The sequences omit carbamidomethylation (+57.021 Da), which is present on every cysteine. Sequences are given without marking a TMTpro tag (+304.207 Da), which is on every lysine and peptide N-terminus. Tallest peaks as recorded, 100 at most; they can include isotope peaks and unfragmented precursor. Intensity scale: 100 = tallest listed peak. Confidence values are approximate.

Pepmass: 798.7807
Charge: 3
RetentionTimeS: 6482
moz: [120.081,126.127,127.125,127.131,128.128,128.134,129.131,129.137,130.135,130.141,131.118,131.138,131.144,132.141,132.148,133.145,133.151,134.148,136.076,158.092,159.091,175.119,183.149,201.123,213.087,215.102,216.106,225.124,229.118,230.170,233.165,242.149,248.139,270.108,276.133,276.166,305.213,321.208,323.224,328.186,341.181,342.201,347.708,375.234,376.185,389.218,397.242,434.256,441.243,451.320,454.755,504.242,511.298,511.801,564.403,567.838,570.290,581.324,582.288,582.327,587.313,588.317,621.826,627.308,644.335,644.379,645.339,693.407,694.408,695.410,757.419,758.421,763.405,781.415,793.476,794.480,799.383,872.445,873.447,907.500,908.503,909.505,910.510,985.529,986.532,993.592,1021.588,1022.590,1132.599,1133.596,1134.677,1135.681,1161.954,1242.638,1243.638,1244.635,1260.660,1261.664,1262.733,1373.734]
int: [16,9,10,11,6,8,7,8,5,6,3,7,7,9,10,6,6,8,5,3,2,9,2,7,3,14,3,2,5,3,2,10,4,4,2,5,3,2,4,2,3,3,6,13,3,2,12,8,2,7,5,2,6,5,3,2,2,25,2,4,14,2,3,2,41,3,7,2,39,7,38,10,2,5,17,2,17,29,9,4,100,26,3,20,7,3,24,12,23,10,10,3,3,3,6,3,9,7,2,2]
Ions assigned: [(120.081, "Imm-F"), (126.127, "tag reporter"), (127.125, "tag reporter"), (127.131, "tag reporter"), (128.128, "tag reporter"), (128.134, "tag reporter"), (129.131, "tag reporter"), (129.137, "tag reporter"), (130.135, "tag reporter"), (130.141, "tag reporter"), (131.138, "tag reporter"), (131.144, "tag reporter"), (132.141, "tag reporter"), (132.148, "tag reporter"), (133.145, "tag reporter"), (133.151, "tag reporter"), (134.148, "tag reporter"), (158.092, "y1-NH3"), (175.119, "y1"), (201.123, "VT internal"), (213.087, "PD internal"), (215.102, "VD internal"), (216.106, "VD internal iso1"), (229.118, "DI internal"), (242.149, "LQ internal"), (248.139, "QF-CO internal"), (270.108, "GPD internal"), (276.133, "QF internal"), (276.166, "y2"), (305.213, "tag ion"), (328.186, "IVD internal"), (342.201, "DIL internal"), (375.234, "y3"), (376.185, "FLD internal"), (389.218, "LQF internal"), (434.256, "b1"), (504.242, "QFLD internal"), (570.290, "y5-NH3"), (581.324, "b2"), (582.327, "b2 iso1"), (587.313, "y5"), (588.317, "y5 iso1"), (621.826, "y11-H2O^2"), (627.308, "y6-NH3"), (644.335, "y6"), (645.339, "y6 iso1"), (694.408, "b3"), (695.410, "b3 iso1"), (757.419, "y7"), (758.421, "y7 iso1"), (793.476, "b4"), (794.480, "b4 iso1"), (872.445, "y8"), (873.447, "y8 iso1"), (907.500, "y16^2"), (908.503, "b5"), (909.505, "b5 iso1"), (910.510, "b5 iso2"), (985.529, "y9"), (986.532, "y9 iso1"), (993.592, "a6"), (1021.588, "b6"), (1022.590, "b6 iso1"), (1132.599, "y10"), (1133.596, "y10 iso1"), (1134.677, "b7"), (1135.681, "b7 iso1"), (1242.638, "y11-H2O"), (1243.638, "y11-NH3"), (1244.635, "y11-NH3 iso1"), (1260.660, "y11"), (1261.664, "y11 iso1"), (1262.733, "b8"), (1373.734, "y12")]
Likeliest peptide: EFIVDILQFLDIGPDVTR [secure, 99%]
Chemical formula: C105[13C]7H177N23[15N]2O32
Calculated mass: 2393.3167 Da
Precursor error: +1.5 ppm
Explained intensity: 88%
Backbone bonds with an ion: 16 of 17
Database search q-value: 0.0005
Species: Homo sapiens
Measured neutral mass: 2393.320 Da
Residues whose order the peaks leave open: P14-D15

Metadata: Sample origin: Homo sapiens. The peptides come from proteins digested with trypsin. MS/MS on Orbitrap Exploris 480, fragmentation by HCD.